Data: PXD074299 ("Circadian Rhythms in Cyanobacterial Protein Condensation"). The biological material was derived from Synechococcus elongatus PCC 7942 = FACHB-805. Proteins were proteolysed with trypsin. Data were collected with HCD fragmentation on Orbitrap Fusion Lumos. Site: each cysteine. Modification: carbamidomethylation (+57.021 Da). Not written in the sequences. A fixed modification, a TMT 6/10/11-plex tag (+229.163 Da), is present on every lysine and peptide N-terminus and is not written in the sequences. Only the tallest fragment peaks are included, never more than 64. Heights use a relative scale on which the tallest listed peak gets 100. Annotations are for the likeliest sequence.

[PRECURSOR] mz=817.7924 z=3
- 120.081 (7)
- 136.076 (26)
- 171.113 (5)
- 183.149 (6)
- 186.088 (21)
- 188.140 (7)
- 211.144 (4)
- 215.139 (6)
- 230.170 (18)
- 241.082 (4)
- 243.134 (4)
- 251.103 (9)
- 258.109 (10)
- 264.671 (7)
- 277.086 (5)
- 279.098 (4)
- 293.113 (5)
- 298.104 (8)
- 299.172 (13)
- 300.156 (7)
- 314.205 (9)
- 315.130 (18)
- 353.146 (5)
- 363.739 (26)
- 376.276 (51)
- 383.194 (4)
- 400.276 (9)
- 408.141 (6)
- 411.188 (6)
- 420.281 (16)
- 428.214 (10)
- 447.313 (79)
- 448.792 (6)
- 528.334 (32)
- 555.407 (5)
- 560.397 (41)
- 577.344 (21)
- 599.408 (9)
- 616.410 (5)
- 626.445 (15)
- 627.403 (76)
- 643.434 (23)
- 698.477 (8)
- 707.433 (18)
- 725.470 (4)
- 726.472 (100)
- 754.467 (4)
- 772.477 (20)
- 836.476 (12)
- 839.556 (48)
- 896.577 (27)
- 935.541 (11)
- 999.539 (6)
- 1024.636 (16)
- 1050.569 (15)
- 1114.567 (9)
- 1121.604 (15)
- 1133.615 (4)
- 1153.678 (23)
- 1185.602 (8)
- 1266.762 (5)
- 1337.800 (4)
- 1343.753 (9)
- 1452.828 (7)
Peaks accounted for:
m/z 136.08: immonium Y
m/z 171.11: int. LG
m/z 186.09: int. GQ
m/z 215.14: int. EL-CO
m/z 230.17: cleaved tag
m/z 243.13: int. EL
m/z 251.10: int. DY-CO
m/z 258.11: int. QE
m/z 277.09: int. EM(ox)
m/z 279.10: int. DY
m/z 293.11: int. YE
m/z 299.17: int. LGQ
m/z 300.16: int. LAD
m/z 315.13: int. GQE
m/z 376.28: y1
m/z 400.28: b2
m/z 408.14: int. DYE
m/z 428.21: int. LGQE
m/z 447.31: y2
m/z 528.33: b3
m/z 560.40: y3
m/z 599.41: a4
m/z 627.40: b4
m/z 643.43: y4-CH4SO
m/z 698.48: a5
m/z 707.43: y4
m/z 726.47: b5
m/z 772.48: y5-CH4SO
m/z 836.48: y5
m/z 839.56: b6
m/z 896.58: b7
m/z 935.54: y6-CH4SO
m/z 999.54: y6
m/z 1024.64: b8
m/z 1050.57: y7-CH4SO
m/z 1114.57: y7
m/z 1121.60: y8-CH4SO
m/z 1153.68: b9
m/z 1185.60: y8
m/z 1266.76: b10
m/z 1337.80: b11
m/z 1452.83: b12
Sequence: GIQVVLGQELADYEM(ox)LAK
Probability: 0.99
Formula: C104[13C]8H185N23[15N]2O33S
Calculated mass: 2450.3496 Da
Mass error: +2.3 ppm
Share of listed intensity explained: 82%
Residues the ladder does not order: G1-I2